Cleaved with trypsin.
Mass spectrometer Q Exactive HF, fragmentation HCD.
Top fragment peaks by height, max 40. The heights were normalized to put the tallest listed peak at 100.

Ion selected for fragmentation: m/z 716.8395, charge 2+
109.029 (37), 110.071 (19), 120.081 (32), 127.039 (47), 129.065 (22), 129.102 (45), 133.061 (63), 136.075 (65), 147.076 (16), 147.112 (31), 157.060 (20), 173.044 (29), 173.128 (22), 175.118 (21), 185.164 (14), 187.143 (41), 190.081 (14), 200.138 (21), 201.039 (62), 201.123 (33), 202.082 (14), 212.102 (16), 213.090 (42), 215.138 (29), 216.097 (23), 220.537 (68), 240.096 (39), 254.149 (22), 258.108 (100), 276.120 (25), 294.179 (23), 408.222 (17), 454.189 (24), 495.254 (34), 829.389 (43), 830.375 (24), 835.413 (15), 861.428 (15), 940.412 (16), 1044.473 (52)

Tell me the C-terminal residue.
Lysine, written K.

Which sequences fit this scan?
SSTLSQGNYSNFK 0.99

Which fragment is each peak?
- immonium F, 120.081
- y1-18, 129.102
- immonium Y, 136.075
- a2, 147.076
- y1, 147.112
- b2-18, 157.060
- b3-18, 258.108
- b3, 276.120
- y2, 294.179
- y3, 408.222
- y4, 495.254
- y7, 829.389
- y8-17, 940.412
- y9, 1044.473

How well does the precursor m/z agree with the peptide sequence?
Calculated m/z: 716.8388; error: +1.0 ppm.